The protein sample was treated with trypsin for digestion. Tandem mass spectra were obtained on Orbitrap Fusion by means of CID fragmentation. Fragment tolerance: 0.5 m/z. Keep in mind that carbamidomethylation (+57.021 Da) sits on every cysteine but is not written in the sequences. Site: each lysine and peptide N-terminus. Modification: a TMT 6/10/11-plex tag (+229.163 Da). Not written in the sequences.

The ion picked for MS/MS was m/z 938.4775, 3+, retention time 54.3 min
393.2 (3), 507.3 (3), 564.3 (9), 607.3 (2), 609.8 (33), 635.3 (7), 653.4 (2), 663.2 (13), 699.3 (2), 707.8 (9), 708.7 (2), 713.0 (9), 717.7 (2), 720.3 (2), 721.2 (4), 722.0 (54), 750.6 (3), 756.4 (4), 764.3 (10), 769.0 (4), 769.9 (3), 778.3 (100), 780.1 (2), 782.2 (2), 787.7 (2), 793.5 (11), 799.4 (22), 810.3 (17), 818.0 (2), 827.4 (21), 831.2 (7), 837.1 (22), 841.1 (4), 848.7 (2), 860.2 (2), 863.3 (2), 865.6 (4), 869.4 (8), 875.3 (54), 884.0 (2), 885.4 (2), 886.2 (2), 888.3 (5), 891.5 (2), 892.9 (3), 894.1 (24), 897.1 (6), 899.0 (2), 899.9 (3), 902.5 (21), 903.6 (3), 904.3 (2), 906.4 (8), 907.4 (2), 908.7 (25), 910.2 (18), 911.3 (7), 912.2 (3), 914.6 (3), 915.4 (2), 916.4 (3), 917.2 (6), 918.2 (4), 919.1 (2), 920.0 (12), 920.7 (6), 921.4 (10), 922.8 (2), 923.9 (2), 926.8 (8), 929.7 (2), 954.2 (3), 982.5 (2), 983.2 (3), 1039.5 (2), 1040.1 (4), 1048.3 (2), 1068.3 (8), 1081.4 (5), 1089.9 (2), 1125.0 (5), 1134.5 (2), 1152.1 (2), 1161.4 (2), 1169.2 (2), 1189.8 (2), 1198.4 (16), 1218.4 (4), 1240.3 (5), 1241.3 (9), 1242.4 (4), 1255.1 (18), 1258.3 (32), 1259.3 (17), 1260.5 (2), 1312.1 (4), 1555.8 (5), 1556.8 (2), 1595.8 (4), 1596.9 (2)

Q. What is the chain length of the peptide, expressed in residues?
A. 21 residues in total.

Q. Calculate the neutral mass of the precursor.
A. 2812.411 Da, the result of (m/z minus 1.00728) times 3.

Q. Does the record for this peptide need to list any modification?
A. None.

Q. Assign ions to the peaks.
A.
1258.3  y12
1595.8  y15 +SHL
609.8  b6²⁺
653.4  b7²⁺ +S
722.0  b8²⁺ +H
1555.8  b9 +L
778.3  b9²⁺
827.4  b10²⁺ +P
983.2  b13²⁺ +PSQ
1040.1  b14²⁺ +N
1198.4  b17²⁺ +TSE
799.4  b17³⁺
1255.1  b18²⁺ +L
837.1  b18³⁺
1312.1  b19²⁺ +N
713.0  b8-H2O²⁺
910.2  b12-H2O²⁺
875.3  b19³⁺ or b11²⁺
1259.3  y12+i
1556.8  b9+i
1596.9  y15+i

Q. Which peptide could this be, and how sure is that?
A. CKENLDSHLPPSQNTSELNTA
Conf.: confident